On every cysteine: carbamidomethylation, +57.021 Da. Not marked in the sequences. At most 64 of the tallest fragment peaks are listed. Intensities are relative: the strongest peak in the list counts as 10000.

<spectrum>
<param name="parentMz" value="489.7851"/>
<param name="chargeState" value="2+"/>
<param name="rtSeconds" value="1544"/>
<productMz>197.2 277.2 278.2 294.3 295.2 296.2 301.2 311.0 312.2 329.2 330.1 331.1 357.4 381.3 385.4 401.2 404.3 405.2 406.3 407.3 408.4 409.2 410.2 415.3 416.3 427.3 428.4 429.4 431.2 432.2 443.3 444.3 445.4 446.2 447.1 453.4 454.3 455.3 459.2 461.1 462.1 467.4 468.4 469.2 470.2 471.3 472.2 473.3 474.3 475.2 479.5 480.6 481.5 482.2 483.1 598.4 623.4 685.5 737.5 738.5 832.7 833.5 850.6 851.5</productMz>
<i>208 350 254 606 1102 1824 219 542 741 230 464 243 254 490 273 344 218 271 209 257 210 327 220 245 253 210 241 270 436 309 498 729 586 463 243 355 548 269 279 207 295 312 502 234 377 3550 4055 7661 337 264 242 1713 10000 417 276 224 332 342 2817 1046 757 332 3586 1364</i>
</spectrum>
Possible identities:
* QISDLKFK 0.70
* KLNELSFK 0.10
* something unlisted 0.20
Neutral mass: 977.556 Da
Annotation, assuming the first: 277.2 = y2-NH3, 294.3 = y2, 301.2 = a3, 312.2 = b3-NH3, 329.2 = b3, 404.3 = y3-H2O, 427.3 = b4-NH3, 444.3 = b4, 480.6 = precursor-H2O²⁺, 685.5 = b6, 737.5 = y6, 738.5 = y6 M+1, 850.6 = y7, 851.5 = y7 M+1

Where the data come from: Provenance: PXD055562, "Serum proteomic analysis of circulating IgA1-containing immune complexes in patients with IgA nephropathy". Sampled organism(s): Homo sapiens. Experimental condition: material: blood serum. The enzyme used for digestion was trypsin. Which instrument? LTQ Orbitrap Velos. MS2 resolution: low (0.5 m/z tolerance).